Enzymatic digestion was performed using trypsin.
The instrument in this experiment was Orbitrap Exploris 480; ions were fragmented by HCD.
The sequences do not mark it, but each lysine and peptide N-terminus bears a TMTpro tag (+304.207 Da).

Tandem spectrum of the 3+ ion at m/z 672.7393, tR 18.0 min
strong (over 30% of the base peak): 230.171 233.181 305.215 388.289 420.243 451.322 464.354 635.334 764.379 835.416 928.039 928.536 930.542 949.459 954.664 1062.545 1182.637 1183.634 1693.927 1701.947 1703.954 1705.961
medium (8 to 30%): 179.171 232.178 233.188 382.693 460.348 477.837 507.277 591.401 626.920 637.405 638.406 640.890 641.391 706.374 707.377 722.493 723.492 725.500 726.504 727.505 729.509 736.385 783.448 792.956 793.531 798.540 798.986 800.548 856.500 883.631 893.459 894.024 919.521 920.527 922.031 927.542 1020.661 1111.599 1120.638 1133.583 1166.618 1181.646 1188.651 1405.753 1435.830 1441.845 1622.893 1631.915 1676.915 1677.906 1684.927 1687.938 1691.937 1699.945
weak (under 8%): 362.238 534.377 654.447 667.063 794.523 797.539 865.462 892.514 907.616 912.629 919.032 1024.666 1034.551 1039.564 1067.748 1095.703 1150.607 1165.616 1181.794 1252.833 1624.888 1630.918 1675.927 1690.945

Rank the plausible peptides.
* DSQEANLAKK (very high)

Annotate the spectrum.
451.322 -> y1+ | 883.631 -> y2+ | 954.664 -> y3+ | 477.837 -> y3++ | 1067.748 -> y4+ | 534.377 -> y4++ | 1181.794 -> y5+ | 591.401 -> y5++ | 1252.833 -> y6+ | 626.920 -> y6++ | 798.986 -> y9++ | 420.243 -> b1+ | 507.277 -> b2+ | 635.334 -> b3+ | 764.379 -> b4+ | 835.416 -> b5+ | 949.459 -> b6+ | 1062.545 -> b7+ | 1133.583 -> b8+ | 783.448 -> b9++ | 736.385 -> a4+ | 1034.551 -> a7+ | 667.063 -> prec-NH3+++ | 305.215 -> tag ion

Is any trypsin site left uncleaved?
Uncut after K9; total 1.

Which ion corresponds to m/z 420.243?
Assignment for m/z 420.243: b1+, i.e. the first residue (D), charge 1+.

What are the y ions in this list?
y1, y2, y3, y4, y5, y6 and y9.

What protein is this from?
Emopamil-binding protein-like (Ebpl, Q9D0P0), residues 195 to 204.